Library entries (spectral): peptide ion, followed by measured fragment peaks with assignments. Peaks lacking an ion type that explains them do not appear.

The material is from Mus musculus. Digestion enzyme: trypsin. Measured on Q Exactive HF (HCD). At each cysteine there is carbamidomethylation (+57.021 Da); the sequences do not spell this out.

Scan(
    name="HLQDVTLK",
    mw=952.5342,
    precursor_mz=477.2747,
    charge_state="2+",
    mass_to_charge=[72.0816, 74.0610, 84.0453, 84.0815, 86.0972, 101.0719, 110.0718, 129.1026, 130.0867, 147.1133, 223.1560, 242.1510, 242.1895, 244.0939, 251.1512, 260.1972, 297.1582, 338.6753, 343.1627, 347.6831, 357.1808, 361.2036, 361.2466, 379.2074, 460.3171, 468.2713, 494.2397, 565.3153, 575.3474, 593.3062, 676.3475, 685.3916, 686.3812, 694.3564, 703.4013, 816.4807],
    int=[199, 124, 65, 335, 628, 41, 999, 387, 355, 548, 546, 31, 29, 37, 463, 190, 23, 71, 40, 77, 45, 50, 147, 31, 171, 33, 221, 70, 35, 170, 201, 79, 107, 148, 204, 151],
    label=["imm. V", "imm. T", "imm. Q-NH3", "imm. K-NH3", "imm. L/I", "imm. Q", "imm. H", "y1-H2O", "y1-NH3", "y1", "a2", "int LQ", "y2-H2O", "int QD", "b2", "y2", "b5++", "b6-H2O++", "int QDV", "b6++", "int LQD", "b3-H2O", "y3", "b3", "y4", "precursor-H2O++", "b4", "a5", "y5", "b5", "b6-H2O", "y6-H2O", "y6-NH3", "b6", "y6", "y7"]
)
Probability correct: 99%

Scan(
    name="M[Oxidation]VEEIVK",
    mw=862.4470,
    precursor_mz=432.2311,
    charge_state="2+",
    mass_to_charge=[72.0814, 84.0452, 84.0813, 86.0969, 102.0552, 129.1022, 130.0863, 147.1127, 219.1162, 228.1718, 246.1811, 247.1110, 354.1658, 358.1599, 359.2660, 372.1763, 376.1544, 400.2320, 441.1973, 470.2977, 471.2424, 488.3056, 505.1985, 554.2806, 599.3390, 617.3523, 653.3527, 716.4163],
    int=[310, 18, 234, 208, 31, 314, 289, 676, 567, 31, 333, 123, 35, 20, 70, 119, 22, 999, 95, 56, 26, 72, 33, 180, 28, 304, 30, 29],
    label=["imm. V", "imm. E-H2O", "imm. K-NH3", "imm. L/I", "imm. E", "y1-H2O", "y1-NH3", "y1", "a2", "y2-H2O", "y2", "b2", "int EEI-H2O", "int VEE", "y3", "int EEI", "b3", "precursor-CH4SO++", "b4-CH4SO", "y4-H2O", "int VEEI", "y4", "b4", "b5-CH4SO", "y5-H2O", "y5", "b6-CH4SO", "y6"]
)
Probability correct: 99%

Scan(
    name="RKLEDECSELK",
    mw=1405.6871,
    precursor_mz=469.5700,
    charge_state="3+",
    mass_to_charge=[102.0556, 112.0875, 129.1027, 130.0865, 133.0431, 147.1131, 190.6431, 199.6479, 242.1883, 260.1976, 264.1693, 285.2050, 312.6768, 321.6833, 359.1037, 370.2931, 371.2291, 377.1133, 386.2047, 398.2916, 463.5679, 466.2205, 476.2744, 500.7316, 509.3201, 509.7358, 527.3289, 565.2503, 574.2572, 624.3470, 630.7959, 636.3031, 642.3589, 747.3306, 765.3441, 771.4013, 880.3761, 1000.4591, 1147.4998],
    int=[365, 53, 933, 654, 270, 999, 164, 48, 57, 708, 59, 106, 57, 317, 109, 108, 125, 204, 134, 117, 230, 117, 381, 113, 47, 156, 351, 103, 250, 157, 53, 614, 355, 128, 277, 246, 262, 55, 203],
    label=["imm. E", "imm. R-NH3", "y1-H2O", "y1-NH3", "imm. C(cam)", "y1", "b3-H2O++", "b3++", "y2-H2O", "y2", "b4++", "b2", "b5-H2O++", "b5++", "int ECS-H2O", "a3", "y3-H2O", "int ECS", "b6++", "b3", "precursor-H2O+++", "b7++", "y4", "b8-H2O++", "b4-H2O", "b8++", "b4", "b9-H2O++", "b9++", "b5-H2O", "b10++", "y5", "b5", "y6-H2O", "y6", "b6", "y7", "b8-H2O", "b9"]
)
Probability correct: 99%